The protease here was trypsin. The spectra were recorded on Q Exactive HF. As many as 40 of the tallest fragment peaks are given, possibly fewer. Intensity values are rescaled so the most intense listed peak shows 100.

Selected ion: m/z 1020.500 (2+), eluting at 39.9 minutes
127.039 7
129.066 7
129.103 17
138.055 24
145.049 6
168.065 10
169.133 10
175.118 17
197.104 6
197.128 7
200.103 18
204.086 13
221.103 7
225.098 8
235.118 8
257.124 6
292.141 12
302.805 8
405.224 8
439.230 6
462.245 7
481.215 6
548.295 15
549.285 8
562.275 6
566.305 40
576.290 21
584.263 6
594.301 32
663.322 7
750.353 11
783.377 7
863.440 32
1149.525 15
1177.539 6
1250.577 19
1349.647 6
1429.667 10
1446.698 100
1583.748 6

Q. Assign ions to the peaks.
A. [(175.118, "y1"), (562.275, "y4"), (663.322, "y5"), (750.353, "y6"), (863.440, "y7"), (1149.525, "y10"), (1250.577, "y11"), (1349.647, "y12"), (1446.698, "y13"), (1583.748, "y14"), (129.066, "b2"), (200.103, "b3"), (594.301, "b7"), (1429.667, "y13-17"), (783.377, "y14-18^2"), (439.230, "b6-18"), (576.290, "b7-18"), (566.305, "a7"), (169.133, "internal-PV-28"), (197.104, "internal-SH-28"), (197.128, "internal-PV"), (225.098, "internal-SH"), (235.118, "internal-HP"), (257.124, "internal-QQ"), (584.263, "internal-PVTGND")]

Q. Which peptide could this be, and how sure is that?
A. GAALGSHPVTGNDLSTMQQR, confident

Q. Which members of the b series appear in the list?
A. b2, b3 and b7.

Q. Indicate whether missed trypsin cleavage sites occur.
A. Count: 0.